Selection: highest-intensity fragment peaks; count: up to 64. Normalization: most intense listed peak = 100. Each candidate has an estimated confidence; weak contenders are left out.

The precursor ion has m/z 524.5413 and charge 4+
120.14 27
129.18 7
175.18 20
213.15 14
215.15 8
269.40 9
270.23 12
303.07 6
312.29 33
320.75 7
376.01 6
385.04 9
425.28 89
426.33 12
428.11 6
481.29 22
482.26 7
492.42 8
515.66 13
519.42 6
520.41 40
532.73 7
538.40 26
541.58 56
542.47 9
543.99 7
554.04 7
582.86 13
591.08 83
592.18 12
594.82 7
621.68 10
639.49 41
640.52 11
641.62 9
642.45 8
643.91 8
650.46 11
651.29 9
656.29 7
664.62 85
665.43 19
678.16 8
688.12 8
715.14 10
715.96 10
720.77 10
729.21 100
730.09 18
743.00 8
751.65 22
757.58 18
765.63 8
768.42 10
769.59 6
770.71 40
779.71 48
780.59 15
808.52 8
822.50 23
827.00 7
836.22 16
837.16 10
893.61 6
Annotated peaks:
  175.18 y(1) +R
  312.29 y(2) +H
  425.28 y(3) +L
  213.15 y(3)++
  538.40 y(4) +L
  639.49 y(5) +T
  768.42 y(6) +E
  385.04 y(6)++
  751.65 y(12)++
  270.23 b(2) +RL
  481.29 b(4) +PN
  541.58 b(9)++
  591.08 b(10)++ +V
  664.62 b(11)++ +F
  729.21 b(12)++ +E
  779.71 b(13)++ +T
  836.22 b(14)++ +L
  827.00 b(14)-H2O++
  129.18 a(1)
  120.14 Imm-F
  426.33 y(3) 13C
  482.26 b(4) 13C
  640.52 y(5) 13C
Possible peptides:
1. RLPNLSERDVFETLLHR (confidence 99%)
Elemental formula: C92H151N29O27
Monoisotopic mass: 2094.1334 Da
Precursor error: +1.3 ppm
Share of listed intensity explained: 62%
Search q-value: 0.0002
Measured neutral mass: 2094.136 Da

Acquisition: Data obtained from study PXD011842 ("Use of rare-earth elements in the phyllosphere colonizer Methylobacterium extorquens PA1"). The sample originates from Methylorubrum extorquens PA1. The sample: strain: PA1; material: bacterial cells. The proteins were cleaved with trypsin. Spectra were acquired by HCD fragmentation; the instrument was Orbitrap Fusion. Fragments were measured at unit resolution, so match them within 0.5 m/z.